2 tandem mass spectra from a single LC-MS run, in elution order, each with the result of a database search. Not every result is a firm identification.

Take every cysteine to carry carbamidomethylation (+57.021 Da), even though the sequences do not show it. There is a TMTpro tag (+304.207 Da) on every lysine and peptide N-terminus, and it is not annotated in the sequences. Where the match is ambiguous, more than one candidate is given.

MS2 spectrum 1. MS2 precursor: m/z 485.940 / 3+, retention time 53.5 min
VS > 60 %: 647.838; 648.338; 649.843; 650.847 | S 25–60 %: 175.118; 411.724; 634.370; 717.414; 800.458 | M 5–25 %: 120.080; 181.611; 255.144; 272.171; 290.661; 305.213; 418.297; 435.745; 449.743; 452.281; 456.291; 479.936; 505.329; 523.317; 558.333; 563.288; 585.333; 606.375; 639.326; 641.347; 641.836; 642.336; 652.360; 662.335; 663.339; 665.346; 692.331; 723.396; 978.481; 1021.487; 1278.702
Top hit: LSELEAALQR and a sodium ion in place of a proton (+21.982 Da), position not fixed by the fragments 80%; or something unlisted 20%
Assigned peaks:
175.118 → y1
305.213 → tag ion
411.724 → y7++
418.297 → b1
479.936 → precursor-H2O+++
505.329 → b2
558.333 → y5
606.375 → a3
634.370 → b3
692.331 → y6-NH3
1021.487 → y9-NH3

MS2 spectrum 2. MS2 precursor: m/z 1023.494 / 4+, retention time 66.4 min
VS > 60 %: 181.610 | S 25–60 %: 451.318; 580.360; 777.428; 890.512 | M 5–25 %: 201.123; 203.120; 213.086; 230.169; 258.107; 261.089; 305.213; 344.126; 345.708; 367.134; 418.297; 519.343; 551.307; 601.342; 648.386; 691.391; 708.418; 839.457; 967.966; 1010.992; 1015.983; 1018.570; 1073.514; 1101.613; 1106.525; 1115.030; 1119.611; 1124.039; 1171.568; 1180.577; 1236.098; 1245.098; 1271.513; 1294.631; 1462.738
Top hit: LTEELQTVEN(deam)GYHDNPTLEVMETSSEMQEK 90%
Assigned peaks:
201.123 → int(TV)
258.107 → int(QE)
261.089 → int(ME)
305.213 → tag ion
345.708 → y3-H2O++
367.134 → int(HDN)
418.297 → b1
451.318 → y1
519.343 → b2
580.360 → y2
648.386 → b3
691.391 → y3-NH3
708.418 → y3
777.428 → b4
839.457 → y4
890.512 → b5
967.966 → b14++
1015.983 → b15-H2O++
1018.570 → b6
1073.514 → b16++
1101.613 → b7-H2O
1115.030 → b17-H2O++
1119.611 → b7
1124.039 → b17++
1171.568 → b18-H2O++
1180.577 → b18++
1236.098 → b19-H2O++
1245.098 → b19++
1294.631 → b20++

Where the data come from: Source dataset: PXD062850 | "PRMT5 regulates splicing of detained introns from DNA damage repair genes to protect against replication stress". Taxon: Homo sapiens. Experimental condition: material: Merkel cell carcinoma cells. The protease used was trypsin. Spectra were recorded on Orbitrap Eclipse using HCD fragmentation.